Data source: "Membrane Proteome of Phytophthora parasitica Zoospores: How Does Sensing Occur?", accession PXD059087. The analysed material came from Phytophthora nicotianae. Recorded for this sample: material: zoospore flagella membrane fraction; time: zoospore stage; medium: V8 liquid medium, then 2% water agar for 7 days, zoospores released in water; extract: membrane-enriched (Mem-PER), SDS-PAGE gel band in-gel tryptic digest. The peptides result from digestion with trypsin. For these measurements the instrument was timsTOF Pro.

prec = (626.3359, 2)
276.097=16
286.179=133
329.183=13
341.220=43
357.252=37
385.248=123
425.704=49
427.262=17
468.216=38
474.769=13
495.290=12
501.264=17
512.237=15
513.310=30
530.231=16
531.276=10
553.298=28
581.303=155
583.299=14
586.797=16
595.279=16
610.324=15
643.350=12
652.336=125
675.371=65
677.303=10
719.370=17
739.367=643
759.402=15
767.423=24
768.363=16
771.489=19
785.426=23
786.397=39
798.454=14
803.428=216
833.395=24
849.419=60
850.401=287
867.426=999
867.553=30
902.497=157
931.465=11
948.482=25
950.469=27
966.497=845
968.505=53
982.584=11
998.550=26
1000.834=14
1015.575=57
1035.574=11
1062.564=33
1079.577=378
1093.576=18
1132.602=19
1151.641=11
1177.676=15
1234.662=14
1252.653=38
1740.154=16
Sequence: TALVQSALM(ox)SSK
Probability: 0.99
Close rivals: none
Modified residues: oxidation on M9 | Chemical formula: C52H94N14O19S | Calculated mass: 1250.6540 Da | Cleavages seen: 7 of 11 | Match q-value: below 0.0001 | Measured neutral mass: 1250.657 Da
Identified fragments:
y_8	867.426
y_9	966.497
y_7	739.367
y_10	1079.577
y_8-NH3	850.401
y_8-CH4SO	803.428
y_9-CH4SO	902.497
y_5	581.303
b_3	286.179
y_6	652.336
b_4	385.248
y_7-CH4SO	675.371
y_8-H2O	849.419
y_8-NH3²⁺	425.704
LVQ internal	341.220
y_4	468.216
a_4	357.252
y_10-NH3	1062.564
b_5	513.310
y_9-H2O	948.482
b_8-NH3	767.423
y_11-H2O	1132.602
b_6-NH3	583.299
b_5-H2O	495.290